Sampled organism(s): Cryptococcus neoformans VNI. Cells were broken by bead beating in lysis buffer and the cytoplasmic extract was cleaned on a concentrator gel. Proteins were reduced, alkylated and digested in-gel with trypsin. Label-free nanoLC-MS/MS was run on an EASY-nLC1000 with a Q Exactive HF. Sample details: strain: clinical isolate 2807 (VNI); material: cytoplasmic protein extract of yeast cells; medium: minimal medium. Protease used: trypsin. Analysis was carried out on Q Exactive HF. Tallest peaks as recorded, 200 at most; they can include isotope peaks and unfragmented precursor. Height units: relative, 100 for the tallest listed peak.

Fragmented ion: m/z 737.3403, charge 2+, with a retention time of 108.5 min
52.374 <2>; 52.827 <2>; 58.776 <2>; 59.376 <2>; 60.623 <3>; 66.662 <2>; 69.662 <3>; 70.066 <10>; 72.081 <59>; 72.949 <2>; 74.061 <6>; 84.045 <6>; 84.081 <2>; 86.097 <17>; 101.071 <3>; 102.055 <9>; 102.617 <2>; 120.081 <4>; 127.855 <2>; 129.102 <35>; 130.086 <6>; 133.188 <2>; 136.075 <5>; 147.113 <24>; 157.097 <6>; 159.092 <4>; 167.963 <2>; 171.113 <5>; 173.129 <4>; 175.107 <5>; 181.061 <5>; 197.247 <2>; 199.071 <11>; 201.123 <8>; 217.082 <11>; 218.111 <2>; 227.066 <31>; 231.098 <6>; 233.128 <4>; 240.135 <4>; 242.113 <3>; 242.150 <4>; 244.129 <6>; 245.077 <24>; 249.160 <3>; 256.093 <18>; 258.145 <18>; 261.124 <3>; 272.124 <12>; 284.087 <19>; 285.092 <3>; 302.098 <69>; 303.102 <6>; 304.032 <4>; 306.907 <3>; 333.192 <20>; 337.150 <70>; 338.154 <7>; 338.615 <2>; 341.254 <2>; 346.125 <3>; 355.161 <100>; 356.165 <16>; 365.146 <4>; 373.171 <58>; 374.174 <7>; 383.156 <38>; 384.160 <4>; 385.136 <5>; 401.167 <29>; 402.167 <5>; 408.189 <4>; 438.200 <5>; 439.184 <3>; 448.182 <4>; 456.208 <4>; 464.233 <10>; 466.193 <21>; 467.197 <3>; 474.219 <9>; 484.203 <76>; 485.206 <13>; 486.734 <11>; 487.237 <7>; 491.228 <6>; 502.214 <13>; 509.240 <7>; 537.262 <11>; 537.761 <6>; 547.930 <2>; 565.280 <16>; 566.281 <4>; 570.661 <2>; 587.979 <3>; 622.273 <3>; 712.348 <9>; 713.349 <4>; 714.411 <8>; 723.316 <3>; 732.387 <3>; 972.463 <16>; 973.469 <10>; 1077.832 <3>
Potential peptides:
- EDGVTPYFTMWK	confident, 99%
Mods: none | Molecular formula: C69H96N14O20S | Calculated monoisotopic mass: 1472.6646 Da | Precursor error: +1.0 ppm | Matched intensity: 66% | Bond coverage: 9 of 11 | Source protein: Translationally-controlled tumor protein homolog (CNAG_06144, J9W2K7) | Position in protein: 148-159 | Neutral mass: 1472.666 Da | Order taken from the database: E1-D2, P6-Y7
Peak labels:
- 70.066: P immonium
- 72.081: V immonium
- 74.061: T immonium
- 84.045: E-H2O immonium
- 84.081: K-NH3 immonium
- 102.055: a1
- 120.081: F immonium
- 129.102: y1-H2O
- 130.086: y1-NH3
- 136.075: Y immonium
- 147.113: y1
- 157.097: int GV
- 159.092: W immonium
- 173.129: int VT-CO
- 201.123: int VT
- 217.082: a2
- 227.066: b2-H2O
- 233.128: int PY-CO
- 240.135: int GVT-H2O
- 245.077: b2
- 258.145: int GVT
- 261.124: int PY
- 272.124: int DGV
- 284.087: b3-H2O
- 285.092: b3-H2O iso1
- 302.098: b3
- 303.102: b3 iso1
- 333.192: y2
- 373.171: a4
- 374.174: a4 iso1
- 383.156: b4-H2O
- 384.160: b4-H2O iso1
- 401.167: b4
- 402.167: b4 iso1
- 408.189: int PYF
- 464.233: y3
- 474.219: a5
- 484.203: b5-H2O
- 485.206: b5-H2O iso1
- 486.734: y7 2+
- 487.237: y7 2+ iso1
- 502.214: b5
- 509.240: int TPYF
- 537.262: y8 2+
- 537.761: y8 2+ iso1
- 565.280: y4
- 566.281: y4 iso1
- 712.348: y5
- 713.349: y5 iso1
- 972.463: y7
- 973.469: y7 iso1